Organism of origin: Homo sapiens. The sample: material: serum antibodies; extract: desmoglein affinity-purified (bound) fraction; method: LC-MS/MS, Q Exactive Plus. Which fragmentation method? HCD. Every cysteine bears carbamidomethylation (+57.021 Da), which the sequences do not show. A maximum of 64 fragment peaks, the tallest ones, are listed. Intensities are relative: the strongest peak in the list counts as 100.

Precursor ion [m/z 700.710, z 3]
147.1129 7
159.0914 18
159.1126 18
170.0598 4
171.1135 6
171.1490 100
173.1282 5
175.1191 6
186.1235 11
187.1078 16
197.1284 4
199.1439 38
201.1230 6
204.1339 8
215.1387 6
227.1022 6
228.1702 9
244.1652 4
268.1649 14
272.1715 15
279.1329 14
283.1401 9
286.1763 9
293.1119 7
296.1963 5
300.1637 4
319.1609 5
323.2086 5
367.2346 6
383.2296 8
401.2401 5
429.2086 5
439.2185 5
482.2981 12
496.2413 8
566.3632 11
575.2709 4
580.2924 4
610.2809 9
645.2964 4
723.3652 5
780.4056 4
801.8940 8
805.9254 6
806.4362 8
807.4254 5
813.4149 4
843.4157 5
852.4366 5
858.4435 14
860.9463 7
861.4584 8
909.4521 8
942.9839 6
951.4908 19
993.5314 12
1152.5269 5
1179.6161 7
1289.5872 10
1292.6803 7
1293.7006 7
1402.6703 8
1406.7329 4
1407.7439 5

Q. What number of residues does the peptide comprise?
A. Length: 18 residues.

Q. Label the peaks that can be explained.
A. 439.2185 y3 +KEY, 496.2413 y4 +G, 610.2809 y5 +N, 723.3652 y6 +L, 909.4521 y7 +W, 1152.5269 y9 +QD, 1289.5872 y10 +H, 645.2964 y10++, 1402.6703 y11 +L, 801.8940 y13++ +TV, 858.4435 y14++ +L, 951.4908 y16++ +SV, 199.1439 b2 +VV, 286.1763 b3 +S, 293.1119 y2-H2O, 942.9839 y16-NH3++, 268.1649 b3-H2O, 367.2346 b4-H2O, 171.1490 a2, 159.1126 VS-CO internal, 173.1282 TV-CO internal, 186.1235 GK internal, 187.1078 VS internal, 197.1284 LT-H2O internal, 201.1230 TV internal, 215.1387 LT internal, 300.1637 NGK internal, 401.2401 SVLT internal, 429.2086 NGKE internal, 159.0914 Imm-W

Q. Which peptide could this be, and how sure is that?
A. VVSVLTVLHQDWLNGKEY
Confidence in the match: 99%